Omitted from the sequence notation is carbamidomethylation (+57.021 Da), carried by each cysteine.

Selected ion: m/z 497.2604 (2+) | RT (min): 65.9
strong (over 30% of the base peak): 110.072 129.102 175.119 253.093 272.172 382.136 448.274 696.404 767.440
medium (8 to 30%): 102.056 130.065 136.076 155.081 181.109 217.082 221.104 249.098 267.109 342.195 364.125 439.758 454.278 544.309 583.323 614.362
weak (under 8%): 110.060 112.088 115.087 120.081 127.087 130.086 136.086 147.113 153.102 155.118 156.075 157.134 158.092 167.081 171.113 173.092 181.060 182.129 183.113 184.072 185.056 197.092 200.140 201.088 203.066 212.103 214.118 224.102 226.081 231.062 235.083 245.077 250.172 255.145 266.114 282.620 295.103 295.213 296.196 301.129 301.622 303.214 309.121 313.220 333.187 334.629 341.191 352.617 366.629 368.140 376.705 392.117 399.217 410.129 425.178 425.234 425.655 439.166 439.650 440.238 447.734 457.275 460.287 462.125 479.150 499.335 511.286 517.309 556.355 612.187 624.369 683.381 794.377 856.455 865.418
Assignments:
272.172	y2+
767.440	y7-H3PO4+
696.404	y6-H3PO4+
175.119	y1+
448.274	precursor-H3PO4++
454.278	y4-H3PO4+
583.323	y5-H3PO4+
102.056	imm E
183.113	b2-NH3+
158.092	y1-NH3+
200.140	b2+
865.418	y7+
112.088	imm R-NH3
182.129	b2-H2O+
410.129	EIS(ph) internal
255.145	y2-NH3+
624.369	b6-H3PO4+
313.220	b3+
295.213	b3-H2O+
341.191	y3-H3PO4+
794.377	y6+
296.196	b3-NH3+
439.166	y3+
425.234	b4-NH3+
Candidate peptides:
#1 KALEIS(ph)PR	0.99
PTMs: phosphorylation on S6 | Elemental formula: C40H73N12O15P | Monoisotopic mass: 992.5056 Da | Precursor mass error: +0.7 ppm | Matched intensity: 31% | Bonds covered: 6 of 7

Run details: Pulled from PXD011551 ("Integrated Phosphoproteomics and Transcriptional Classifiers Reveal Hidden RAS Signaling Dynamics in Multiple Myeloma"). Sample species: Homo sapiens. The sample: health: multiple myeloma; strain: MM.1S; extract: phosphopeptide enrichment (Fe3+-IMAC). Peptides were produced with trypsin as the protease. The spectra come from Q Exactive Plus, and fragmentation was by HCD.